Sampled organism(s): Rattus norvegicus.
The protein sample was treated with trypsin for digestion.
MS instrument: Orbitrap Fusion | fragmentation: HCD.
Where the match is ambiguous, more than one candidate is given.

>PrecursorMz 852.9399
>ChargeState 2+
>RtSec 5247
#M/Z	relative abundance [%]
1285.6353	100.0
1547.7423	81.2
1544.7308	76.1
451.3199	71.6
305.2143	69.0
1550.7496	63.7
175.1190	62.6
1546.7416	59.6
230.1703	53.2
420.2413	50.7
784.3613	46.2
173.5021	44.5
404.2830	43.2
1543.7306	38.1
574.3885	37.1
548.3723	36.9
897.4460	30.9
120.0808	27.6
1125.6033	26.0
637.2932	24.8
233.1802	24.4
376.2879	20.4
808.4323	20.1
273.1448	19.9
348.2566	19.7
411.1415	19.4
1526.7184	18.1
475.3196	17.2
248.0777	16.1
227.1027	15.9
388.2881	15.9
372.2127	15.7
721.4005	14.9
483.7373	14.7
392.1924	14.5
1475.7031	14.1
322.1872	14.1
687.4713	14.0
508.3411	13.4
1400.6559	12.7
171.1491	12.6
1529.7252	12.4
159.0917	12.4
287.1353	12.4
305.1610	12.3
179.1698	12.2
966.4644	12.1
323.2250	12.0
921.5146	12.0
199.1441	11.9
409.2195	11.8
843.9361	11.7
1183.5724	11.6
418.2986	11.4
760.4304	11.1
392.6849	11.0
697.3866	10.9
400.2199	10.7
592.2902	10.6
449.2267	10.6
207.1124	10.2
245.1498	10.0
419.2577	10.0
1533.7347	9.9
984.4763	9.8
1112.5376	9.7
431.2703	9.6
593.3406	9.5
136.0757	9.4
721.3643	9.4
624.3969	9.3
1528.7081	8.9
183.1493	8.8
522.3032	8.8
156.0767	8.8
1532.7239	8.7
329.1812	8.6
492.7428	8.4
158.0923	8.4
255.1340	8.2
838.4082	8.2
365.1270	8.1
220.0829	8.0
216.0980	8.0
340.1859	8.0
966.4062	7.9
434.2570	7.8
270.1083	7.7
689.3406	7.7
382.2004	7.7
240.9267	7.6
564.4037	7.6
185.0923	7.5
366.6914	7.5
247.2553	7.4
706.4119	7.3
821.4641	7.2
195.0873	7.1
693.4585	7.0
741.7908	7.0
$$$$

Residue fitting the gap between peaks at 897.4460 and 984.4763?
The match is serine (S): gap 87.0303, residue mass 87.0320.

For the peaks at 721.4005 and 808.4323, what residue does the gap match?
Spacing 87.0318 -> serine (S), residue mass 87.0320.

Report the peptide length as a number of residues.
Its length is 12 residues.

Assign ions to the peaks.
y(1) +R 175.1190
y(2) +F 322.1872
y(3) +S 409.2195
y(4) +L 522.3032
y(5) +A 593.3406
y(6) +Q 721.4005
y(7) +S 808.4323
y(8) +L 921.5146
y(10) +GF 1125.6033
y(11) +C[Carbamidomethyl] 1285.6353
b(1) +[TMTpro]-D 420.2413
b(3) +C[Carbamidomethyl]G 637.2932
b(4) +F 784.3613
b(5) +L 897.4460
b(6) +S 984.4763
b(7) +Q 1112.5376
b(8) +A 1183.5724
y(1)-NH3 158.0923
y(2)-NH3 305.1610
y(3)-NH3 392.1924
b(6)-H2O 966.4644
precursor-H2O 2+ 843.9361
int SQA 287.1353
int LSQ 329.1812
int C[Carbamidomethyl]GF 365.1270
int LSQA 400.2199
imm. F 120.0808
whole tag 305.2143

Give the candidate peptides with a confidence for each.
{"[TMTpro]-DC[Carbamidomethyl]GFLSQALSFR": 0.99}

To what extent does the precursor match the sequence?
Using the theoretical m/z of 852.9386, one obtains an error of +1.6 ppm.

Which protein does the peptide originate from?
Disks large homolog 4 (Dlg4, P31016), residues 444 to 455 (not unique: other genes encoding it, 1).